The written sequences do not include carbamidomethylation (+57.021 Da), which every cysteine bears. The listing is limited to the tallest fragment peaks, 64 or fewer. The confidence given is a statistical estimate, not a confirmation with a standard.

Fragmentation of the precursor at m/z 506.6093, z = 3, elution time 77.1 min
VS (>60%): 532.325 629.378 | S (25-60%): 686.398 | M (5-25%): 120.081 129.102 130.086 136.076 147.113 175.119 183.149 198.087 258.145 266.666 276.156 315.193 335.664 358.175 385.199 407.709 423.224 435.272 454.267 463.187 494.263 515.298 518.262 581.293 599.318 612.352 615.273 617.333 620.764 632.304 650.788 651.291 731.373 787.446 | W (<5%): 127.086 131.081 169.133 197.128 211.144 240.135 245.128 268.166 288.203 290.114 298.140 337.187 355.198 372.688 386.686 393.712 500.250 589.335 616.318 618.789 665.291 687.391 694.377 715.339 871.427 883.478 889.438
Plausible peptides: {"VPLGSYNTGPPFLR": "99%"}
Modified residues: none | Calculated mass: 1516.8038 Da | Matched intensity: 67% | Bonds covered: 10 of 13 | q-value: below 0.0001 | Source protein: GYF domain-containing protein (KIW84_076767, A0A9D4VXE0) | Residues: 460-473 | Residues whose order the peaks leave open: V1-P2, L3-S5
Marked peaks:
  120.081 imm F
  136.076 imm Y
  169.133 a2
  175.119 y1
  183.149 PL-CO internal
  197.128 b2
  211.144 PL internal
  240.135 LGS-H2O internal
  245.128 PF internal
  258.145 LGS internal
  266.666 y4^2
  268.166 PLG internal
  288.203 y2
  315.193 y5^2
  355.198 PLGS internal
  435.272 y3
  454.267 b5
  515.298 y4-NH3
  518.262 PLGSY internal
  532.325 y4
  589.335 a6
  599.318 b6-H2O
  612.352 y5-NH3
  617.333 b6
  629.378 y5
  632.304 PLGSYN internal
  686.398 y6
  731.373 b7
  787.446 y7
  871.427 b9-H2O
  883.478 y8-H2O
  889.438 b9

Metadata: The biological material was derived from Lathyrus oleraceus. Protease for the digest: trypsin. Instrument = Orbitrap Eclipse.